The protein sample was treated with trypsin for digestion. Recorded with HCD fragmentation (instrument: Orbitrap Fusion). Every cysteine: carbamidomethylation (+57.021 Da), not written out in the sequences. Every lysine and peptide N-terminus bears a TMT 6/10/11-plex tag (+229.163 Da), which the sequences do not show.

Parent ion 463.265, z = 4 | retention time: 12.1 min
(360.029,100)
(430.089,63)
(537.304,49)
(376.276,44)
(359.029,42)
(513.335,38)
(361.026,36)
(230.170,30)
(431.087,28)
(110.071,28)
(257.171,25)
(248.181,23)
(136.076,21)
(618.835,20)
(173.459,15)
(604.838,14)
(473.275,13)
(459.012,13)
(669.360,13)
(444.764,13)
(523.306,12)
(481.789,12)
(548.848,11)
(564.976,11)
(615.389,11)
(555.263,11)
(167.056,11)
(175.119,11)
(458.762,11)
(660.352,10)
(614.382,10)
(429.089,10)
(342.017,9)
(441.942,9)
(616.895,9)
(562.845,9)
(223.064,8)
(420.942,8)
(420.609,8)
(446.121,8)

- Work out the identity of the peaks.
  537.304 is b6^2+ | 376.276 is y1 | 513.335 is y2 | 230.170 is intact tag | 110.071 is immonium H | 257.171 is y2^2+ | 136.076 is immonium Y | 618.835 is b7^2+ | 473.275 is b5^2+ | 459.012 is parent-NH3^4+ | 669.360 is b8^2+ | 444.764 is b4^2+ | 458.762 is parent-H2O^4+ | 660.352 is b8-H2O^2+ | 614.382 is y3

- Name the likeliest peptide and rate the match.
  * DGEKGQYTHK: 99%